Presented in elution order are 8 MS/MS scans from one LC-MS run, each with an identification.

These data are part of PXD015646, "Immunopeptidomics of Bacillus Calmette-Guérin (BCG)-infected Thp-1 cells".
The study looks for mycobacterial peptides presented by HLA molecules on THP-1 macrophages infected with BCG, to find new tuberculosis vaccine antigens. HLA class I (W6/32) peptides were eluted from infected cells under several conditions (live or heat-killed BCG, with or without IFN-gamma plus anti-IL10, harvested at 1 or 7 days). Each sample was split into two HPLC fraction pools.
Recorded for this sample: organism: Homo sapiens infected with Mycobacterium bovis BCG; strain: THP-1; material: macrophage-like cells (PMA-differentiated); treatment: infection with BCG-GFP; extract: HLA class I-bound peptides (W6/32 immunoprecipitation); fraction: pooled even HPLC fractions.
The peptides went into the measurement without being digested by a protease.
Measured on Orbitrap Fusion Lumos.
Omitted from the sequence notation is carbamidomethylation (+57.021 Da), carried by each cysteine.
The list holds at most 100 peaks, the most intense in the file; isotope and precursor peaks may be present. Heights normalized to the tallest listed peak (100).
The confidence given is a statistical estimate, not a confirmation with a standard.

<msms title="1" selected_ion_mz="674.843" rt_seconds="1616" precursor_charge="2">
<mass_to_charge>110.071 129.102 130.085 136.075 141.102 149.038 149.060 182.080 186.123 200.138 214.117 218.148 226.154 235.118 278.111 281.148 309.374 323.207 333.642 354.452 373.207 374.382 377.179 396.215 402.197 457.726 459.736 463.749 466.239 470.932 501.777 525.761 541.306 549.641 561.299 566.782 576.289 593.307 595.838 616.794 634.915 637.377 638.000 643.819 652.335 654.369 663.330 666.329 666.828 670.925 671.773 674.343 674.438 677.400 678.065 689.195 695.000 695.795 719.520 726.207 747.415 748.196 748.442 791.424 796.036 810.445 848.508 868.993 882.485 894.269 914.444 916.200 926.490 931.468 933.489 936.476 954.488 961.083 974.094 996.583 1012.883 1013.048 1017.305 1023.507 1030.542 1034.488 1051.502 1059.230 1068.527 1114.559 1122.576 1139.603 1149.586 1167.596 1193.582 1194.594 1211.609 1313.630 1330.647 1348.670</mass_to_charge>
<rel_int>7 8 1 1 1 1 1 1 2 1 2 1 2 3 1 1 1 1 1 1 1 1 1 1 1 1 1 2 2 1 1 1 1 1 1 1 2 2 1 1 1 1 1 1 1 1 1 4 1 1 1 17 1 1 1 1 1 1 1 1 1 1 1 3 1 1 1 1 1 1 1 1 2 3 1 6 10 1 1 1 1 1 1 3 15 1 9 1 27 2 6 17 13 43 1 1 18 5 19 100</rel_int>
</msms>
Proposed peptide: HPRTGNKYNVY, firm, 99%
Formula: C60H89N19O17 | Intensity explained: 68% | Source protein: Bifunctional glutamate/proline--tRNA ligase (EPRS1, P07814) | Observed mass: 1347.671 Da | Residues the ladder does not order: R3-N6
Ions assigned: 110.071 immonium H, 136.075 immonium Y, 182.080 y1, 186.123 internal NV-CO, 214.117 internal NV, 235.118 b2, 278.111 internal YN, 281.148 y2, 373.207 b3-H2O, 377.179 y3-H2O, 396.215 b7++, 525.761 b9-H2O++, 654.369 internal PRTGNK, 663.330 b6, 666.329 prec-NH3++, 666.828 prec-NH3++ M+1, 791.424 b7, 926.490 a8, 936.476 b8-H2O, 954.488 b8, 1051.502 b9-NH3, 1068.527 b9, 1114.559 y9, 1139.603 a10, 1149.586 b10-H2O, 1167.596 b10, 1211.609 y10, 1348.670 prec

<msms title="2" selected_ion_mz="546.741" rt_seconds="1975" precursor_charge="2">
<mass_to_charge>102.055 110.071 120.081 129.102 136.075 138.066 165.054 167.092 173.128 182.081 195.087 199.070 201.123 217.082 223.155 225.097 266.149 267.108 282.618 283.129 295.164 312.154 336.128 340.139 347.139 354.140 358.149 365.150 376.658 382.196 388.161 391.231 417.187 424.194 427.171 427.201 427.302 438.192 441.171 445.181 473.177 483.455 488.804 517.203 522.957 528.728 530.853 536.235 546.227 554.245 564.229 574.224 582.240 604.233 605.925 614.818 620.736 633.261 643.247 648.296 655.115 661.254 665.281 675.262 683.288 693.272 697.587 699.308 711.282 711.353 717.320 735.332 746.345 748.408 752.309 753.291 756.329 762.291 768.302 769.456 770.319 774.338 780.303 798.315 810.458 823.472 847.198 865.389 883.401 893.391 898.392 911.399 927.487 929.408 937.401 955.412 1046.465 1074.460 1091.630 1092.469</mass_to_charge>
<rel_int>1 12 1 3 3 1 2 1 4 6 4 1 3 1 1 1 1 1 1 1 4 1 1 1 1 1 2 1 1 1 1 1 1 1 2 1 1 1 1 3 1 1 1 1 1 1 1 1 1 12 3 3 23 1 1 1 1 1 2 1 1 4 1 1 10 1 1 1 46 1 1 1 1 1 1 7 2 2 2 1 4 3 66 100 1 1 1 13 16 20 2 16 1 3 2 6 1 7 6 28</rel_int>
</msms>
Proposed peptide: HGYSHESLY, firm, 99%
Formula: C49H65N13O16 | Intensity explained: 84% | Source protein: Zinc transporter SLC39A7 (SLC39A7, Q92504) | Observed mass: 1091.467 Da | Residues the ladder does not order: none
Ions assigned: 102.055 immonium E, 110.071 immonium H, 136.075 immonium Y, 167.092 a2, 173.128 internal SL-CO, 182.081 y1, 195.087 b2, 199.070 internal ES-H2O, 201.123 internal SL, 217.082 internal ES, 225.097 internal SH, 267.108 internal HE, 282.618 b5-H2O++, 295.164 y2, 336.128 internal SHE-H2O, 340.139 b3-H2O, 347.139 b6-H2O++, 354.140 internal SHE, 358.149 b3, 382.196 y3, 388.161 internal YSH, 417.187 a4, 427.171 b4-H2O, 441.171 internal SHES, 445.181 b4, 517.203 internal YSHE, 554.245 a5, 564.229 b5-H2O, 582.240 b5, 648.296 y5, 683.288 a6, 693.272 b6-H2O, 711.282 b6, 717.320 y6-H2O, 735.332 y6, 770.319 a7, 780.303 b7-H2O, 798.315 b7, 883.401 a8, 893.391 b8-H2O, 898.392 y7, 911.399 b8, 937.401 y8-H2O, 955.412 y8, 1092.469 prec

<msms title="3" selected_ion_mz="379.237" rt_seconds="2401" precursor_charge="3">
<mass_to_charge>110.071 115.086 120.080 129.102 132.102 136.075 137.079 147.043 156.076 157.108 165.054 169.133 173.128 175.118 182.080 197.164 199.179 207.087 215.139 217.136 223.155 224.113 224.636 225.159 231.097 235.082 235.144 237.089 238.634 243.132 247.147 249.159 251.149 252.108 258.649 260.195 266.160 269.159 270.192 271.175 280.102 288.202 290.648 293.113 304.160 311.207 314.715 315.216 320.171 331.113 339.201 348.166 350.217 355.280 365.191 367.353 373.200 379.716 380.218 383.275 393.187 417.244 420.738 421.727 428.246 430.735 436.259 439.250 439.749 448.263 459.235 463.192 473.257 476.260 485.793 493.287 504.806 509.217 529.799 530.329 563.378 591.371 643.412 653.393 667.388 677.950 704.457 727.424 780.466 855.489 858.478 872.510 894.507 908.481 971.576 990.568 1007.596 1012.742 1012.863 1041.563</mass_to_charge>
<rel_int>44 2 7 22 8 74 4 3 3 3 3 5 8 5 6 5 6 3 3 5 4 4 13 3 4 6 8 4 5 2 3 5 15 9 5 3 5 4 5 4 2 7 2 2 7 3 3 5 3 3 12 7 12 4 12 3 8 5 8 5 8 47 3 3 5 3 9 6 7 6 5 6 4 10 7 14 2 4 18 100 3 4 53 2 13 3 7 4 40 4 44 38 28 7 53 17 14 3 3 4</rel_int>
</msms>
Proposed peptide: KLNHLLERL, firm, 99%
Formula: C51H90N16O13 | Intensity explained: 41% | Source protein: GPI-anchor transamidase component GPAA1 (GPAA1, O43292) | Observed mass: 1134.689 Da | Residues the ladder does not order: none
Ions assigned: 110.071 immonium H, 132.102 y1, 225.159 b2-NH3, 238.634 b4-NH3++, 247.147 b4++, 270.192 y2-H2O, 271.175 y2-NH3, 288.202 y2, 339.201 b3-NH3, 365.191 internal LNH, 417.244 y3, 439.250 y7-NH3++, 476.260 b4-NH3, 493.287 b4, 530.329 y4, 643.412 y5, 780.466 y6, 894.507 y7, 990.568 y8-NH3, 1007.596 y8

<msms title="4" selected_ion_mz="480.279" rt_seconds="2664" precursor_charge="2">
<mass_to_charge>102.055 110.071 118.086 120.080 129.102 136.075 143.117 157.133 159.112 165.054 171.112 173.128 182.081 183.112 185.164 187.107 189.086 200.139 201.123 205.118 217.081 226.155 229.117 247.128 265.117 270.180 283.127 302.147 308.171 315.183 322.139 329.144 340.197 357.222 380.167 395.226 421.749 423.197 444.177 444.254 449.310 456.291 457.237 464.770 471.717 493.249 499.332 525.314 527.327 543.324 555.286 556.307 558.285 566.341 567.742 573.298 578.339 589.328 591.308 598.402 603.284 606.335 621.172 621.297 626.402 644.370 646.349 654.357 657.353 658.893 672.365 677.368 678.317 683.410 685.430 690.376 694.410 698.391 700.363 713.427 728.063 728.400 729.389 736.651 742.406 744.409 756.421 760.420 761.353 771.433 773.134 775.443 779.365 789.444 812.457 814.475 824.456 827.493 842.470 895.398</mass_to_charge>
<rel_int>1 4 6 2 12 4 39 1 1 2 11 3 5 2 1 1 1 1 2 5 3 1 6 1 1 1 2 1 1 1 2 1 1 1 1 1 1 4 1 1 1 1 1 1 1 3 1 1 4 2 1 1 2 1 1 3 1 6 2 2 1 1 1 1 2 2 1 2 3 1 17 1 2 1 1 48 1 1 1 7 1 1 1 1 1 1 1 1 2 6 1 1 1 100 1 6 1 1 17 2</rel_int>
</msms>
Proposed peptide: GIVTRVSEV, firm, 99%
Formula: C41H74N12O14 | Intensity explained: 73% | Source protein: DNA replication licensing factor MCM7 (MCM7, P33993) | Observed mass: 958.543 Da | Residues the ladder does not order: G1-I2
Ions assigned: 102.055 immonium E, 118.086 y1, 143.117 a2, 159.112 internal VS-CO, 171.112 b2, 173.128 internal VT-CO, 183.112 internal VT-H2O, 187.107 internal VS, 189.086 internal SE-CO, 201.123 internal VT, 217.081 internal SE, 229.117 y2-H2O, 247.128 y2, 270.180 b3, 357.222 b7++, 395.226 y7++, 444.254 internal TRVS, 456.291 internal VTRV, 499.332 a5, 527.327 b5, 589.328 y5, 598.402 a6, 626.402 b6, 672.365 y6-H2O, 685.430 a7, 690.376 y6, 713.427 b7, 771.433 y7-H2O, 789.444 y7, 814.475 a8, 824.456 b8-H2O, 842.470 b8

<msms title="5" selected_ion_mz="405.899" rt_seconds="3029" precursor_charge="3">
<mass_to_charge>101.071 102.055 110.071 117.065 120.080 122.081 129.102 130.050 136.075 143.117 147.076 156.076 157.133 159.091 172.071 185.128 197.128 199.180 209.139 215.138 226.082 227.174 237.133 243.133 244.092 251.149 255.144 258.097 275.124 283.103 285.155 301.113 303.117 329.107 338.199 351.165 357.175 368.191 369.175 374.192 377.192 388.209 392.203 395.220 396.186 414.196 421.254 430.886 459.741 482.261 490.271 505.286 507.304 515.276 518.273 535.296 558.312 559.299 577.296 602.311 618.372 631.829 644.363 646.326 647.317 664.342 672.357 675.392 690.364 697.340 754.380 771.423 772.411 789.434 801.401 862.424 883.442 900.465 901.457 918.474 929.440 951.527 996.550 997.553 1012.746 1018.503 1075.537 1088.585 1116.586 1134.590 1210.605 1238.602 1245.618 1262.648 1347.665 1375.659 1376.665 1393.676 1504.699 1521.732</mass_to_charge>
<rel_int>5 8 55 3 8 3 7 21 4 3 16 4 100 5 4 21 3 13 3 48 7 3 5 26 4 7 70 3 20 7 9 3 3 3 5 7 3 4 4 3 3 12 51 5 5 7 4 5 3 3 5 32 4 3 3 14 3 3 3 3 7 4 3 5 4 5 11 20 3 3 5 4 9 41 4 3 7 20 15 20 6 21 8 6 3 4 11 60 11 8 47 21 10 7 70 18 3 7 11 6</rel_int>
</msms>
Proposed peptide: ALLENGIIHHV, firm, 99%
Formula: C55H90N16O15 | Intensity explained: 43% | Observed mass: 1214.675 Da | Residues the ladder does not order: A1-L2, H10-V11
Ions assigned: 102.055 immonium E, 110.071 immonium H, 157.133 a2, 185.128 b2, 237.133 y2-H2O, 255.144 y2, 283.103 internal ENG-H2O, 285.155 internal NGI, 301.113 internal ENG, 338.199 y6++, 357.175 internal LEN, 374.192 y3-H2O, 388.209 internal IHH, 392.203 y3, 395.220 y7++, 414.196 internal LENG, 421.254 internal GIIH, 459.741 y8++, 505.286 y4, 618.372 y5, 675.392 y6, 772.411 y7-NH3, 789.434 y7, 900.465 y8-H2O, 901.457 y8-NH3, 918.474 y8

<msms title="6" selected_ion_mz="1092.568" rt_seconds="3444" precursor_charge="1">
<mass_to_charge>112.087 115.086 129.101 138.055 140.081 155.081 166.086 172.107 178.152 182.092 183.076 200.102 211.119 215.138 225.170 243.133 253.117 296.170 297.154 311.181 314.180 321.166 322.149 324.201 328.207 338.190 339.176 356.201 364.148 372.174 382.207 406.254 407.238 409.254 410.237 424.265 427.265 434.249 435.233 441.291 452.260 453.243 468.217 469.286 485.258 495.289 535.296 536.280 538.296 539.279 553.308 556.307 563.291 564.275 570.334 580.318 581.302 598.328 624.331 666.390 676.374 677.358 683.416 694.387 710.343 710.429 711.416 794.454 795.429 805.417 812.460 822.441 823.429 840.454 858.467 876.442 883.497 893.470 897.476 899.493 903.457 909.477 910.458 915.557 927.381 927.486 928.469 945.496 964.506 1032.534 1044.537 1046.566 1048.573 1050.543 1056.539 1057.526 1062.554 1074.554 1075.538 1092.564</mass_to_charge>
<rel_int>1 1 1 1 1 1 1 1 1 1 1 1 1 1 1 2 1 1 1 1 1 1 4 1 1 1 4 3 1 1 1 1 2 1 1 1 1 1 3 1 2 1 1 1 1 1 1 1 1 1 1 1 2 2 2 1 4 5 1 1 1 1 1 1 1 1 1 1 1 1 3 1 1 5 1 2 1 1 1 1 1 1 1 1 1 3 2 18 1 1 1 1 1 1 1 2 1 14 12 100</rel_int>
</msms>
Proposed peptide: QARIEIESF, firm, 99%
Formula: C48H77N13O16 | Intensity explained: 73% | Source protein: Endoplasmic reticulum chaperone BiP (HSPA5, P11021) | Observed mass: 1091.561 Da | Residues the ladder does not order: none
Ions assigned: 112.087 immonium R-NH3, 166.086 y1, 172.107 a2, 200.102 b2, 215.138 internal IE-CO, 243.133 internal IE, 253.117 y2, 328.207 a3, 356.201 b3, 364.148 y3-H2O, 372.174 internal EIE, 441.291 a4, 452.260 b4-NH3, 469.286 b4, 485.258 internal IEIE, 570.334 a5, 580.318 b5-H2O, 581.302 b5-NH3, 598.328 b5, 683.416 a6, 694.387 b6-NH3, 711.416 b6, 812.460 a7, 822.441 b7-H2O, 823.429 b7-NH3, 840.454 b7, 876.442 y7-NH3, 893.470 y7, 899.493 a8, 909.477 b8-H2O, 910.458 b8-NH3, 927.486 b8, 964.506 y8, 1074.554 prec-H2O, 1075.538 prec-NH3, 1092.564 prec

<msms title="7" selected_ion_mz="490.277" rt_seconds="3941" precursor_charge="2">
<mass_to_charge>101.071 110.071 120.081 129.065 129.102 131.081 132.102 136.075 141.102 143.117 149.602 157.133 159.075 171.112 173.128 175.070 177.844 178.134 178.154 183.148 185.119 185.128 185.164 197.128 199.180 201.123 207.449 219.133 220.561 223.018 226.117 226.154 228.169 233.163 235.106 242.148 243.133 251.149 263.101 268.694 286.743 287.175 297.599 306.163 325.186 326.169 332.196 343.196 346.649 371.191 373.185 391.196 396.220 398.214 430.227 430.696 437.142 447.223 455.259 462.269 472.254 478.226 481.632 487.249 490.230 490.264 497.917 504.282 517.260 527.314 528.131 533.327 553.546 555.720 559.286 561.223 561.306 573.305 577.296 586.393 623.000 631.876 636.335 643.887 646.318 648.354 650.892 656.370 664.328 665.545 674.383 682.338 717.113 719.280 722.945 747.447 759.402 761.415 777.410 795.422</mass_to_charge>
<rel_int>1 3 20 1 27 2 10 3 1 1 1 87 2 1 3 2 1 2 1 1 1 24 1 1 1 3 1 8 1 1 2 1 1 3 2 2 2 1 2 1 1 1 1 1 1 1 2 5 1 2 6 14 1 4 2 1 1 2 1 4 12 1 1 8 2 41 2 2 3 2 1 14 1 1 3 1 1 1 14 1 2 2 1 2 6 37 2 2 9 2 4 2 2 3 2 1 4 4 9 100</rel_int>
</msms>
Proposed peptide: ALFDKVSSL, firm, 99%
Formula: C45H74N10O14 | Intensity explained: 68% | Source protein: Unconventional myosin-VIIa (MYO7A, Q13402) | Observed mass: 978.539 Da | Residues the ladder does not order: A1-L2, K5-V6
Ions assigned: 120.081 immonium F, 132.102 y1, 157.133 a2, 175.070 internal SS, 185.128 b2, 201.123 y2-H2O, 219.133 y2, 228.169 internal KV, 235.106 internal FD-CO, 263.101 internal FD, 306.163 y3, 332.196 b3, 343.196 internal DKV, 391.196 internal FDK, 398.214 y7++, 430.227 internal DKVS, 447.223 b4, 490.264 internal FDKV, 504.282 internal LFDK, 533.327 y5, 648.354 y6, 656.370 b6-H2O, 674.383 b6, 761.415 b7, 777.410 y7-H2O, 795.422 y7

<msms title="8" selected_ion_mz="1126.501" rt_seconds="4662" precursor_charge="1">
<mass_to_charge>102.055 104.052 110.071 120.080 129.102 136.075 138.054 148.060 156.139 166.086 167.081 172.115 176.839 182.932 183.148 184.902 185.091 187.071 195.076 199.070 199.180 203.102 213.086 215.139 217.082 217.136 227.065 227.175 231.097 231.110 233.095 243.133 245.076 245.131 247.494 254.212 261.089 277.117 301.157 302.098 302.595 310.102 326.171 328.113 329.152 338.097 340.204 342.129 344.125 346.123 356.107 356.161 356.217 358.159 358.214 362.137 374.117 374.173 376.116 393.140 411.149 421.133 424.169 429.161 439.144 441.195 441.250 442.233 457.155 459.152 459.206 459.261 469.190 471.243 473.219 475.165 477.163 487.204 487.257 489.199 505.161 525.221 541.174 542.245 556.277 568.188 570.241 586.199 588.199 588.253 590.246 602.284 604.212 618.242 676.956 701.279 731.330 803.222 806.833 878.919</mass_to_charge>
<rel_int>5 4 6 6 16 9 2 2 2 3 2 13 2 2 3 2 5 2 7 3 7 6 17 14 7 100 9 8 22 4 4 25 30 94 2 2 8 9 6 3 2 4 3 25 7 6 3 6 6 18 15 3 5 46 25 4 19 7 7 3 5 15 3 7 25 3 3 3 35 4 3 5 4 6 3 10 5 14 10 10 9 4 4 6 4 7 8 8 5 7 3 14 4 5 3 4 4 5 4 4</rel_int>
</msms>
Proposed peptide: MIIEDETEF, firm, 98%
Formula: C49H75N9O19S | Intensity explained: 45% | Source protein: Cap-specific mRNA (nucleoside-2'-O-)-methyltransferase 1 (CMTR1, Q8N1G2) | Observed mass: 1125.494 Da | Residues the ladder does not order: M1-I2, T7-E8
Ions assigned: 102.055 immonium E, 104.052 immonium M, 120.080 immonium F, 166.086 y1, 217.136 a2, 245.131 b2, 277.117 y2-H2O, 328.113 internal DET-H2O, 346.123 internal DET, 356.107 internal EDE-H2O, 356.217 internal IIE, 358.159 internal IED, 358.214 b3, 374.117 internal EDE, 459.261 a4, 471.243 internal IIED, 475.165 internal EDET, 487.204 internal IEDE, 487.257 b4, 525.221 y4, 602.284 b5, 731.330 b6